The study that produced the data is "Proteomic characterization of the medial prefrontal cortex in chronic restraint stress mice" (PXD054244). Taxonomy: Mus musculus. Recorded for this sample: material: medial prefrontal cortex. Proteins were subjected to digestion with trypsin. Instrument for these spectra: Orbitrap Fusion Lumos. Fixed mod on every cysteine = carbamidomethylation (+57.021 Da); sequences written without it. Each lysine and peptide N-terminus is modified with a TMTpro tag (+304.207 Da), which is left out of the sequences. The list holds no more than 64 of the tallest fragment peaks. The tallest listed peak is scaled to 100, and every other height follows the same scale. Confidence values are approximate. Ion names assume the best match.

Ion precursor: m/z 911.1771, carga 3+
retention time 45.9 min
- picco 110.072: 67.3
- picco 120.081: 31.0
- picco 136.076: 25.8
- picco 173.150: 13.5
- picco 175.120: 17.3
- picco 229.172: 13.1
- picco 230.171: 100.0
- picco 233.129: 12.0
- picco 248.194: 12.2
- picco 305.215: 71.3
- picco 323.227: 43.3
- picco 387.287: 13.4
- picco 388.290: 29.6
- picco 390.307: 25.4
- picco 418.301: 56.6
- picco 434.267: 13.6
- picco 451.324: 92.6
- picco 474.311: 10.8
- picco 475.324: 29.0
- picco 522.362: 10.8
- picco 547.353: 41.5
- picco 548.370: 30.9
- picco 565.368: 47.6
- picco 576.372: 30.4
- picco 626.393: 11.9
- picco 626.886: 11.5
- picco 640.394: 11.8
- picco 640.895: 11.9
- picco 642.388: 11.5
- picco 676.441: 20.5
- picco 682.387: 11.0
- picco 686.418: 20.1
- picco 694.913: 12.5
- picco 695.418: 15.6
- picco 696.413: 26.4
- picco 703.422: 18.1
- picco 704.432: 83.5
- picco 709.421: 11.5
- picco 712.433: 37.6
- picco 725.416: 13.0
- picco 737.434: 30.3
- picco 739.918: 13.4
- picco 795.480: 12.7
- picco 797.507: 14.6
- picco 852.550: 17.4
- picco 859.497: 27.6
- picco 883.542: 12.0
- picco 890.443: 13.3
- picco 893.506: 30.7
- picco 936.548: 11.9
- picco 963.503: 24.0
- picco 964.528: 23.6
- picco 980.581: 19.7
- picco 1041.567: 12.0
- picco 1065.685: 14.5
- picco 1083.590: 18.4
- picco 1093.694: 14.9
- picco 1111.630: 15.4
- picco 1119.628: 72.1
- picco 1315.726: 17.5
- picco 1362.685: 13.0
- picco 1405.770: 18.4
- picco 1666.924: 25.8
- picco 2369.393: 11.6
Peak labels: y1 451.324, y2 565.368, y3 696.413, y4 795.480, b2 852.550, b5 1093.694, b5++ 547.353, b6++ 640.394, b8++ 737.434, imm(H) 110.072, imm(F) 120.081, intact tag 305.215, b6++ iso1 640.895
Rank 1: KDAGLWHGMFANVMNK
Confidence in the match: almost certain
Other possibilities: none
Theoretical neutral mass: 2730.4920 Da
Precursor error: +6.4 ppm
Bond coverage: 8 of 15
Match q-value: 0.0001
Taxon: Mus musculus
Neutral mass: 2730.509 Da
Stretches of unproven order: K1-D2, A3-L5, H7-G8, M9-N12